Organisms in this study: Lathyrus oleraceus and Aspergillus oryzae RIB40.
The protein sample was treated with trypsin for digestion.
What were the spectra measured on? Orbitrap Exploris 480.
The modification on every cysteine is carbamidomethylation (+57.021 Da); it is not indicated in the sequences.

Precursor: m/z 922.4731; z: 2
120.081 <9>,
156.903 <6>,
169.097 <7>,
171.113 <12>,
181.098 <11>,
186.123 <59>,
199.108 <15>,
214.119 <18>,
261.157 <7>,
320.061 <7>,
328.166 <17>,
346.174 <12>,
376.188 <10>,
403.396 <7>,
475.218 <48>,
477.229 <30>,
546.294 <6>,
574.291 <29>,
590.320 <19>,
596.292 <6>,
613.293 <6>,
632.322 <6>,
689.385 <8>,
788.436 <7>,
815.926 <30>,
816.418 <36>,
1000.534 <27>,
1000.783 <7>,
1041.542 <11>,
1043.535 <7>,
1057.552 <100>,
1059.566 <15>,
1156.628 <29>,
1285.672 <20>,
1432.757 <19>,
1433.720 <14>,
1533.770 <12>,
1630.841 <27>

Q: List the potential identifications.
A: {"NVPTFEVGPDVVITDNK": "almost certain, 99%"}

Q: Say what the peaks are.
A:
  120.081 immonium F
  171.113 internal-PT-28
  181.098 internal-PT-18
  186.123 a2
  199.108 internal-PT
  214.119 b2
  261.157 y2
  376.188 y3
  475.218 internal-PTFE
  477.229 y4
  574.291 internal-PTFEV
  590.320 y5
  689.385 y6
  815.926 y15^2
  1000.534 y9
  1057.552 y10
  1156.628 y11
  1285.672 y12
  1432.757 y13
  1533.770 y14
  1630.841 y15

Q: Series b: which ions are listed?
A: b2.

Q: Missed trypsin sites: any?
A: The peptide contains none.

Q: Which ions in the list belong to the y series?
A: y2, y3, y4, y5, y6, y9, y10, y11, y12, y13, y14 and y15.